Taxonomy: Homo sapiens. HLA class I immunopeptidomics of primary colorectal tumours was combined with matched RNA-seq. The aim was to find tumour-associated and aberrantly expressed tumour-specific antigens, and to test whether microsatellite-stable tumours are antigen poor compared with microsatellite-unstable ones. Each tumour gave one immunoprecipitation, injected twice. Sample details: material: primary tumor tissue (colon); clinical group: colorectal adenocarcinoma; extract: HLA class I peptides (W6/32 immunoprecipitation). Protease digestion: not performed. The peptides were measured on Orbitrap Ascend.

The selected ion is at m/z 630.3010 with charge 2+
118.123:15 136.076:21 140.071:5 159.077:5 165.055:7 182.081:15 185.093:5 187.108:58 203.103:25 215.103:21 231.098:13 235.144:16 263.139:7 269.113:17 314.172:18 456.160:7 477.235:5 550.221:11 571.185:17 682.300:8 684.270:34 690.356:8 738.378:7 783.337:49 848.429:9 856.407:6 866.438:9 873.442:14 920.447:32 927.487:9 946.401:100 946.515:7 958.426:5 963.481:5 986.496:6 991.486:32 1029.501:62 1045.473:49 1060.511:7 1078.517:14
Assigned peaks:
- y1, 182.081
- y2, 269.113
- y6, 738.378
- y7, 866.438
- y8, 1029.501
- b2, 231.098
- b7, 920.447
- b8, 991.486
- b9, 1078.517
- y7-H2O, 848.429
- b9-H2O, 1060.511
- a2, 203.103
- int. LEA, 314.172
- immonium Y, 136.076
Call: TEYQRLEASY
Estimated confidence: very strong, 99%
Not ruled out: n/a
Modifications: none | Theoretical neutral mass: 1258.5830 Da | Precursor mass error: +3.5 ppm | Share of listed intensity explained: 37% | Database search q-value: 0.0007 | Neutral mass: 1258.587 Da